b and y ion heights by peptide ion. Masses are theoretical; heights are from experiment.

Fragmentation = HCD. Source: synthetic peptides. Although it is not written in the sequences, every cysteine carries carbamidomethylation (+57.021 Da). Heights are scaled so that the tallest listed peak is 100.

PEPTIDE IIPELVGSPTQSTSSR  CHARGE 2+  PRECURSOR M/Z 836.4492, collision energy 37
<pre>
175.119 <7> (y1),
227.175 <5> (b2),
262.151 <2> (y2),
349.183 <3> (y3),
432.215 <4> (y8++),
450.231 <3> (y4),
453.271 <5> (b4),
475.731 <1> (y9++),
537.263 <7> (y5),
553.775 <1> (y11++),
566.355 <1> (b5),
665.321 <4> (y6),
665.423 <1> (b6),
723.365 <2> (y14++),
766.369 <4> (y7),
863.422 <53> (y8),
950.454 <22> (y9),
1007.475 <100> (y10),
1106.544 <44> (y11),
1219.628 <23> (y12),
1348.670 <8> (y13),
1445.723 <17> (y14)
</pre>

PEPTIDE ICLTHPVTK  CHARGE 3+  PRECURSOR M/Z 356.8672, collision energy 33
<pre>
147.113 <33> (y1),
222.644 <8> (y4++),
248.160 <70> (y2),
274.122 <19> (b2),
291.174 <9> (y5++),
341.698 <5> (y6++),
347.229 <12> (y3),
387.206 <1> (b3),
398.240 <2> (y7++),
444.282 <100> (y4),
478.255 <2> (y8++),
581.341 <10> (y5),
682.388 <20> (y6),
795.472 <3> (y7)
</pre>

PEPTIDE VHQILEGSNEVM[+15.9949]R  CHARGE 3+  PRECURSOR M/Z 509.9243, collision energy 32
<pre>
175.119 <15> (y1),
211.115 <3> (y3++),
237.135 <40> (b2),
239.642 <1> (b4++),
296.184 <3> (b5++),
322.154 <33> (y2),
332.658 <5> (y5++),
360.706 <3> (b6++),
365.193 <74> (b3),
376.174 <3> (y6++),
389.216 <2> (b7++),
421.223 <52> (y3),
432.732 <1> (b8++),
478.277 <100> (b4),
550.265 <35> (y4),
554.275 <3> (b10++),
591.361 <43> (b5),
646.319 <2> (y11++),
664.308 <33> (y5),
720.404 <16> (b6),
751.340 <8> (y6),
777.425 <13> (b7),
808.362 <22> (y7),
864.457 <6> (b8),
937.404 <8> (y8),
978.500 <3> (b9),
1107.543 <2> (b10)
</pre>

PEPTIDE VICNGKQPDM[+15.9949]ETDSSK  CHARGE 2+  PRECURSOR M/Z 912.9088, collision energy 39
<pre>
147.113 <40> (y1),
213.160 <47> (b2),
234.145 <35> (y2),
321.177 <100> (y3),
373.190 <27> (b3),
436.204 <45> (y4),
537.251 <58> (y5),
666.294 <29> (y6),
800.408 <21> (b7),
1025.409 <47> (y9)
</pre>

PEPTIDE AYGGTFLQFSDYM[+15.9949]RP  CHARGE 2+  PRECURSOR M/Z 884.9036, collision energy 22
<pre>
116.071 <2> (y1),
235.108 <9> (b2),
272.172 <23> (y2),
292.129 <5> (b3),
349.151 <6> (b4),
419.207 <13> (y3),
450.198 <15> (b5),
582.270 <24> (y4),
586.774 <3> (y9++),
597.267 <27> (b6),
660.308 <4> (y10++),
697.297 <28> (y5),
710.351 <38> (b7),
710.832 <11> (y11++),
739.343 <11> (y12++),
767.853 <52> (y13++),
784.329 <80> (y6),
827.372 <66> (b14++),
838.409 <35> (b8),
849.385 <13> (y14++),
931.398 <100> (y7),
985.478 <21> (b9),
1059.456 <86> (y8),
1072.510 <8> (b10),
1172.541 <59> (y9),
1187.537 <7> (b11),
1319.609 <31> (y10),
1420.657 <4> (y11),
1497.635 <3> (b13),
1534.699 <7> (y13)
</pre>

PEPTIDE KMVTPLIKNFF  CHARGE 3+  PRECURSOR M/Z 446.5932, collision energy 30
<pre>
166.086 <65> (y1),
230.633 <3> (b4++),
260.143 <4> (b2),
278.150 <1> (y4++),
279.159 <5> (b5++),
313.155 <7> (y2),
334.692 <6> (y5++),
335.701 <1> (b6++),
359.211 <17> (b3),
427.198 <9> (y3),
439.760 <15> (y7++),
460.259 <100> (b4),
490.284 <1> (y8++),
513.312 <10> (b9++),
555.293 <40> (y4),
557.312 <26> (b5),
586.847 <7> (b10++),
605.339 <1> (y10++),
668.377 <47> (y5),
670.396 <24> (b6),
781.461 <6> (y6),
783.480 <11> (b7),
878.513 <3> (y7),
911.575 <3> (b8)
</pre>

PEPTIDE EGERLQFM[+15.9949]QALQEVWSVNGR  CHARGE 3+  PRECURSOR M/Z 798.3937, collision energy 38
<pre>
175.119 <40> (y1),
232.140 <11> (y2),
346.183 <21> (y3),
357.182 <9> (b6++),
430.717 <4> (b7++),
445.252 <16> (y4),
472.215 <14> (b4),
504.234 <15> (b8++),
532.284 <68> (y5),
568.264 <16> (b9++),
585.299 <12> (b5),
603.782 <13> (b10++),
713.358 <38> (b6),
718.363 <100> (y6),
817.432 <48> (y7),
860.426 <26> (b7),
946.474 <49> (y8),
1007.461 <23> (b8),
1074.533 <50> (y9),
1135.520 <6> (b9),
1187.617 <21> (y10),
1206.557 <12> (b10),
1258.654 <7> (y11),
1319.641 <8> (b11)
</pre>

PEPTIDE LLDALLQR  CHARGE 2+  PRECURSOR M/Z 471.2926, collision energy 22
<pre>
175.119 <3> (y1),
227.175 <40> (b2),
265.176 <1> (y4++),
300.695 <1> (y5++),
303.178 <6> (y2),
342.202 <12> (b3),
358.208 <1> (y6++),
413.239 <10> (b4),
414.751 <4> (y7++),
416.262 <18> (y3),
526.324 <4> (b5),
529.346 <13> (y4),
600.383 <14> (y5),
639.408 <1> (b6),
715.410 <100> (y6),
767.466 <1> (b7),
828.494 <10> (y7)
</pre>

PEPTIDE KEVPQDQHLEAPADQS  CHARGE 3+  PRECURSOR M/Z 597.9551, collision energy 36
<pre>
106.050 <31> (y1),
234.108 <9> (y2),
258.145 <10> (b2),
349.135 <1> (y3),
357.213 <55> (b3),
454.266 <1> (b4),
481.738 <28> (b8++),
517.225 <2> (y5),
538.280 <17> (b9++),
582.325 <2> (b5),
602.801 <56> (b10++),
638.320 <100> (b11++),
686.846 <8> (b12++),
697.352 <10> (b6),
722.365 <16> (b13++),
779.878 <11> (b14++),
825.410 <7> (b7),
832.382 <2> (y15++),
843.908 <1> (b15++),
962.469 <5> (b8),
1075.553 <4> (b9),
1204.596 <4> (b10),
1275.633 <4> (b11)
</pre>

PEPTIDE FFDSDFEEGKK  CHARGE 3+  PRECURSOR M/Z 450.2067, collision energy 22
<pre>
147.113 <4> (y1),
275.208 <1> (y2),
295.144 <11> (b2),
295.661 <1> (y5++),
332.229 <3> (y3),
369.195 <8> (y6++),
410.171 <2> (b3),
426.709 <2> (y7++),
461.272 <7> (y4),
470.225 <13> (y8++),
497.203 <1> (b4),
527.738 <100> (y9++),
590.314 <5> (y5),
601.272 <61> (y10++),
612.230 <5> (b5),
737.383 <3> (y6),
852.410 <2> (y7),
888.341 <1> (b7),
939.442 <2> (y8)
</pre>

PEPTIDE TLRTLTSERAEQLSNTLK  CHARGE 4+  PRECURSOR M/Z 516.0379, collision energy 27
<pre>
147.113 <12> (y1),
186.124 <6> (b3++),
215.139 <10> (b2),
236.648 <3> (b4++),
260.197 <6> (y2),
281.663 <4> (y5++),
293.190 <7> (b5++),
338.205 <3> (y6++),
343.713 <12> (b6++),
361.245 <5> (y3),
371.240 <7> (b3),
420.230 <2> (b11+++),
451.751 <3> (b8++),
462.916 <7> (b12+++),
472.288 <13> (b4),
475.287 <19> (y4),
492.927 <2> (y13+++),
529.621 <4> (b14+++),
529.801 <2> (b9++),
562.320 <68> (y5),
564.304 <5> (y15+++),
565.320 <2> (b10++),
580.325 <9> (y10++),
585.372 <29> (b5),
616.338 <41> (y16+++),
629.841 <44> (b11++),
644.846 <18> (y11++),
654.032 <21> (y17+++),
675.404 <24> (y6),
686.420 <6> (b6),
688.362 <100> (y12++),
693.870 <92> (b12++),
738.886 <51> (y13++),
850.950 <2> (b15++),
901.474 <6> (b16++),
902.494 <4> (b8)
</pre>